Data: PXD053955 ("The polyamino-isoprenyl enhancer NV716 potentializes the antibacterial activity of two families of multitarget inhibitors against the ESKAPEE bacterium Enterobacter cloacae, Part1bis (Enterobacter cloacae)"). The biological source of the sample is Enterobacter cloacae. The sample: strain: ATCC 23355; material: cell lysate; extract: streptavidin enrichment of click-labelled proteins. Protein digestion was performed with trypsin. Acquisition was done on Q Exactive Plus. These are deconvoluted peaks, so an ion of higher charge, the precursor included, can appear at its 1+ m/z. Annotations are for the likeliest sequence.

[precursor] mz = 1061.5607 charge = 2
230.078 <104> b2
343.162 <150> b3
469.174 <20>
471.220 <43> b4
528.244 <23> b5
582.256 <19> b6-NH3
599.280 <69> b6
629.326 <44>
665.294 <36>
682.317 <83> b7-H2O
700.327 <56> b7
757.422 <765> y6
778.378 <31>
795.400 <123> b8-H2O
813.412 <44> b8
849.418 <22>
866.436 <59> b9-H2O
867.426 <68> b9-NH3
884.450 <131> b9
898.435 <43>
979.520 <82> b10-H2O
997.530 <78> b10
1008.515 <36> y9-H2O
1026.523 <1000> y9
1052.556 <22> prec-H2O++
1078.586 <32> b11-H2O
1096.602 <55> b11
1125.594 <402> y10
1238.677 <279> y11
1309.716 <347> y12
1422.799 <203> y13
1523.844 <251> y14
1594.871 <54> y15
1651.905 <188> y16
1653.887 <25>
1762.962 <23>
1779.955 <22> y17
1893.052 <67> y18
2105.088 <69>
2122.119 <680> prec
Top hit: NDLQGATLAIVPGDPERVEK 0.99
Mods: none
Calculated mass: 2121.1066 Da
Mass error: +0.1 ppm
Matched intensity: 95%
Cleavages seen: 11 of 19
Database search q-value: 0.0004
Measured neutral mass: 2121.107 Da